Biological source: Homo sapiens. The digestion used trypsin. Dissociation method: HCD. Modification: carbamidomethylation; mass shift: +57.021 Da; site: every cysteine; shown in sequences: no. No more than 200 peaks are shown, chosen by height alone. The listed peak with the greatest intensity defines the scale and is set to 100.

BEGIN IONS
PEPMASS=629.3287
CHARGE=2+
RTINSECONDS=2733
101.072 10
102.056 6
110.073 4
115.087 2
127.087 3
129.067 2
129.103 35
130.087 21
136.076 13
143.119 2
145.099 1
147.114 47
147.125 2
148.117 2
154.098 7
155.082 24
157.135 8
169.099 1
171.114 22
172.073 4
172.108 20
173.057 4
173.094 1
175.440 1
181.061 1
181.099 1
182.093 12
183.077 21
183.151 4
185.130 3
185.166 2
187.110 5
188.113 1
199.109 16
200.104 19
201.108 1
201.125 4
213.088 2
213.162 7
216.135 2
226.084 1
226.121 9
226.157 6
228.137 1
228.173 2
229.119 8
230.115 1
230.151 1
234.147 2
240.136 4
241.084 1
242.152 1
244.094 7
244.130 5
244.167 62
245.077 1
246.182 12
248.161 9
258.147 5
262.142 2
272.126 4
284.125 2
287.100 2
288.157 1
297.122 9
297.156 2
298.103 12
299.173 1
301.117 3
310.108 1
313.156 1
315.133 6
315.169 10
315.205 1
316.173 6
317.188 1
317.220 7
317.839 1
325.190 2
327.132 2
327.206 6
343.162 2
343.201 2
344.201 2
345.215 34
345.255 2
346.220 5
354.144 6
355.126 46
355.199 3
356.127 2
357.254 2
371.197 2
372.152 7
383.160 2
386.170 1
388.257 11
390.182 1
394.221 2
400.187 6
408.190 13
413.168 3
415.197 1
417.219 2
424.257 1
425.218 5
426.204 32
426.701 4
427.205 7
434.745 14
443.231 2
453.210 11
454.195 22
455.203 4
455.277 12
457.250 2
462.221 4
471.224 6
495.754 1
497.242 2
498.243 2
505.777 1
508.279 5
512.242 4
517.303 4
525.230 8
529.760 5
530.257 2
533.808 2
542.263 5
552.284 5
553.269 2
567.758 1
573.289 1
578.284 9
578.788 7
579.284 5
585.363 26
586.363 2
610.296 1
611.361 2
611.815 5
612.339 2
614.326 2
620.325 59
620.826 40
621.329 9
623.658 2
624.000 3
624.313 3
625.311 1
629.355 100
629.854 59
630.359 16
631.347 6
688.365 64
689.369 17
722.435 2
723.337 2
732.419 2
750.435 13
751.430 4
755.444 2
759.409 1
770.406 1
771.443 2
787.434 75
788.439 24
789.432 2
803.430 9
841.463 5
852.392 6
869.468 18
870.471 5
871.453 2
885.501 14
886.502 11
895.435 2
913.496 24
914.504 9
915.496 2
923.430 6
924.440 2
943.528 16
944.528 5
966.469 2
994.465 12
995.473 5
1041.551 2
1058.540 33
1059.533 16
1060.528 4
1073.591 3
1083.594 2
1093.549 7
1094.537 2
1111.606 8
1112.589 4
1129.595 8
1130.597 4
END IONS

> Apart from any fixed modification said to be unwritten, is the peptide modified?
Yes. Modification list: deamidation on N3.

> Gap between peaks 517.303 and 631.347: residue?
The spacing comes out at 114.044. That corresponds to asparagine (N), residue mass 114.043.

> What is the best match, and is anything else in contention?
QAN[Deamidated]GVVGNEAAVK
Estimated confidence: almost certain

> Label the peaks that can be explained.
101.072 = a1+, 102.056 = imm E, 129.103 = y1-H2O+, 130.087 = y1-NH3+, 143.119 = internal AV-CO, 147.114 = y1+, 148.117 = y1+ isotope, 171.114 = internal AV, 172.073 = internal GN, 172.108 = a2+, 173.057 = internal N[Deamidated]G, 182.093 = b2-H2O+, 183.077 = b2-NH3+, 200.104 = b2+, 201.108 = b2+ isotope, 226.084 = internal NE-H2O, 228.173 = y2-H2O+, 242.152 = internal AAV, 244.094 = internal NE, 246.182 = y2+, 272.126 = internal N[Deamidated]GV, 297.122 = b3-H2O+, 298.103 = b3-NH3+, 301.117 = internal GNE, 315.133 = b3+, 317.220 = y3+, 343.162 = internal AN[Deamidated]GV, 354.144 = b4-H2O+, 355.126 = b4-NH3+, 356.127 = b4-NH3+ isotope, 371.197 = internal N[Deamidated]GVV, 372.152 = b4+, 386.170 = internal NEAA, 388.257 = y4+, 394.221 = y8++, 400.187 = internal VGNE, 434.745 = y9-H2O++, 453.210 = b5-H2O+, 454.195 = b5-NH3+, 471.224 = b5+, 517.303 = y5+, 552.284 = b6-H2O+, 553.269 = b6-NH3+, 610.296 = b7-NH3+, 614.326 = y6-NH3+, 620.325 = p-H2O++, 620.826 = p-H2O++ isotope, 621.329 = p-H2O++ 2nd isotope, 631.347 = y6+, 688.365 = y7+, 689.369 = y7+ isotope, 723.337 = b8-H2O+, 770.406 = y8-NH3+, 787.434 = y8+, 788.439 = y8+ isotope, 852.392 = b9-H2O+, 869.468 = y9-NH3+, 870.471 = y9-NH3+ isotope, 923.430 = b10-H2O+, 924.440 = b10-H2O+ isotope, 943.528 = y10+, 944.528 = y10+ isotope, 994.465 = b11-H2O+, 995.473 = b11-H2O+ isotope, 1058.540 = y11+, 1093.549 = b12-H2O+, 1094.537 = b12-NH3+, 1129.595 = y12+, 1130.597 = y12+ isotope